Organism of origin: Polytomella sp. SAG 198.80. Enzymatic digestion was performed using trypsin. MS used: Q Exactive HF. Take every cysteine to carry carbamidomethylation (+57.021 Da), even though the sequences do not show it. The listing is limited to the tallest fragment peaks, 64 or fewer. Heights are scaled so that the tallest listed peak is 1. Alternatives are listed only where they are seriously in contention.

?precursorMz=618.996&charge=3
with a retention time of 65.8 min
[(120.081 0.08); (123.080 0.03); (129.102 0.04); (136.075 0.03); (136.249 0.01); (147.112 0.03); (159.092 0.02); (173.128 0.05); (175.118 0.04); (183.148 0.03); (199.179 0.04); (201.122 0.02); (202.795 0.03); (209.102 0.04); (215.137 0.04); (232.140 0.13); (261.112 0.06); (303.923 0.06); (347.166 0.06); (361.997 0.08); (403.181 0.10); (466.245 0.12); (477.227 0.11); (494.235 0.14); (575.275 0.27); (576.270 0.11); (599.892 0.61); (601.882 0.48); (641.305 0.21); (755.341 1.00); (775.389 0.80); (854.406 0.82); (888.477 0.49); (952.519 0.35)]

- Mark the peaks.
  755.341,b7
854.406,b8
775.389,y7
888.477,y8
575.275,y5
641.305,b6
494.235,b5
232.140,y2
120.081,immonium F
347.166,y3
173.128,int LS-28
175.118,y1
209.102,b2
201.122,int LS

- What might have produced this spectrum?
  AHADVFNVLLSILDDGR - 99%

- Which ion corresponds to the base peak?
  m/z 755.341 is b7: the first 7 residues (AHADVFN), charge 1+.

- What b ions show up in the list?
  b2, b5, b6, b7 and b8.